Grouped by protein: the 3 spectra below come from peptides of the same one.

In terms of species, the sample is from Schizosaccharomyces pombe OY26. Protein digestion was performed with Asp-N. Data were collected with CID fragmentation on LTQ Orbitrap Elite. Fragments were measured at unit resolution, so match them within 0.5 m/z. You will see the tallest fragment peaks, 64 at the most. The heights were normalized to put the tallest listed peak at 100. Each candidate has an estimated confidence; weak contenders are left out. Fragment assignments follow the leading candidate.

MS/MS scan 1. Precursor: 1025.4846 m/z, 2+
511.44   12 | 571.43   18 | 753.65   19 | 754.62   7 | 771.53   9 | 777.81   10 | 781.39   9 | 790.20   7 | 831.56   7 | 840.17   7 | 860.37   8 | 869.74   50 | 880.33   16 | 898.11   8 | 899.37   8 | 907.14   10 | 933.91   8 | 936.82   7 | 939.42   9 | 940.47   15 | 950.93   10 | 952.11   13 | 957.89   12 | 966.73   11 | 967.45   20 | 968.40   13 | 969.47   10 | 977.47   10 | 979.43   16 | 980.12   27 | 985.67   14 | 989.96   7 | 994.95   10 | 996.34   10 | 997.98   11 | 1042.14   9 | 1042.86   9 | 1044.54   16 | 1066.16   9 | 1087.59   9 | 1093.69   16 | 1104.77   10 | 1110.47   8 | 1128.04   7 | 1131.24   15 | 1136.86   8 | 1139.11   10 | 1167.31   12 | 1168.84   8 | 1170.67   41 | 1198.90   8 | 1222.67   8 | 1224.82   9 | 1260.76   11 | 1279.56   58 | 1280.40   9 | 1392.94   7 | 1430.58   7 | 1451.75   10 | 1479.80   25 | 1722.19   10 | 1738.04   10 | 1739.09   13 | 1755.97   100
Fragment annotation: 880.33 y7; 979.43 y8; 1093.69 y9; 1222.67 y10; 1279.56 y11; 1392.94 y12; 1479.80 y13; 571.43 b5; 771.53 b7; 1170.67 b11; 1755.97 b16; 753.65 b7-H2O; 939.42 b9-H2O; 940.47 b9-NH3; 1738.04 b16-H2O; 1280.40 y11 M+1
Peptide: DNVLESIGENVQQETVFE (99%)

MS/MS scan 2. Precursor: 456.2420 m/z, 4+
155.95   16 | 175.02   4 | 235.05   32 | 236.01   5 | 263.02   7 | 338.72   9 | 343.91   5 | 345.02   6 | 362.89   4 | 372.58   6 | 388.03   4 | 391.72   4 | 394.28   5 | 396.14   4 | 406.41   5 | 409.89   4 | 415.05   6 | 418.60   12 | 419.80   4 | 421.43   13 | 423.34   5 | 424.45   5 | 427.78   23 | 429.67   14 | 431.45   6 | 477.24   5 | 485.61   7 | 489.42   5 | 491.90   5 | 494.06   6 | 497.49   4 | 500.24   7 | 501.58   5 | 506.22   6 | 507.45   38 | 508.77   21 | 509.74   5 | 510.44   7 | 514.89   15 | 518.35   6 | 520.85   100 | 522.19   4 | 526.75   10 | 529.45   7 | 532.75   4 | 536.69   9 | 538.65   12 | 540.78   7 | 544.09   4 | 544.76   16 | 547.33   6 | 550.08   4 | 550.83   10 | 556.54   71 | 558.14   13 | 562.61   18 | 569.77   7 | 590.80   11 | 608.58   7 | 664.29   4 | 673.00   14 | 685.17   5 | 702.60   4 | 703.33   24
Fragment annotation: 155.95 y1; 421.43 y7^2+; 507.45 y9^2+; 338.72 y9^3+; 558.14 y10^2+; 673.00 y12^2+; 520.85 y14^3+; 263.02 b2; 556.54 b15^3+; 235.05 a2
Peptide: DFSKETTTASKRVSKH (99%)

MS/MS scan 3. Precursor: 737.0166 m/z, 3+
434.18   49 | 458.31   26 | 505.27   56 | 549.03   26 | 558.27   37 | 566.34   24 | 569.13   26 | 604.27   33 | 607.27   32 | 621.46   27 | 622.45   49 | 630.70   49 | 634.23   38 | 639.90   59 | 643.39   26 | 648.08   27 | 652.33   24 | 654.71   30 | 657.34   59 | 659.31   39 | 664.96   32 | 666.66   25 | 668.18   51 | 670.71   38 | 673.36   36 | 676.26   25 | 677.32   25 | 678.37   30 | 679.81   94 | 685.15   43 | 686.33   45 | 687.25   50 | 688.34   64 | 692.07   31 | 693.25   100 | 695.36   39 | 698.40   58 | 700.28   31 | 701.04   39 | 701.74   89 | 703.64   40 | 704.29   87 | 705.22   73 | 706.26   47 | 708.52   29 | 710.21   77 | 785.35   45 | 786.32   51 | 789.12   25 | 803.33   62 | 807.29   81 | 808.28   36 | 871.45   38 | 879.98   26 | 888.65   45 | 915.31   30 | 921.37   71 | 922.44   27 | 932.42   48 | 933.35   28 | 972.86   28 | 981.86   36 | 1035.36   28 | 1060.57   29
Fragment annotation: 434.18 y4; 505.27 y5; 807.29 y8; 921.37 y9; 1035.36 y10; 704.29 b7; 803.33 b8; 932.42 b9; 1060.57 b10; 701.74 b13^2+; 888.65 b17^2+; 981.86 b19^2+; 566.34 y11-H2O^2+; 915.31 b9-NH3; 676.26 a7; 789.12 y15^2+ or b15^2+; 972.86 b19-NH3^2+ or b19-H2O^2+; 808.28 y8 M+1; 922.44 y9 M+1; 933.35 b9 M+1
Peptide: DSKSTNAVEQNNNSSQASVTK (99%)

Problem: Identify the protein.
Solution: Meiotically up-regulated protein C8C9.04 (SPAC8C9.04, O14273).

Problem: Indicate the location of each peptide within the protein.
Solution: DSKSTNAVEQNNNSSQASVTK (27-47), DNVLESIGENVQQETVFE (289-306), DFSKETTTASKRVSKH (459-474).

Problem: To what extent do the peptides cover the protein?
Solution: 9% of the protein: 55 of 647 residues.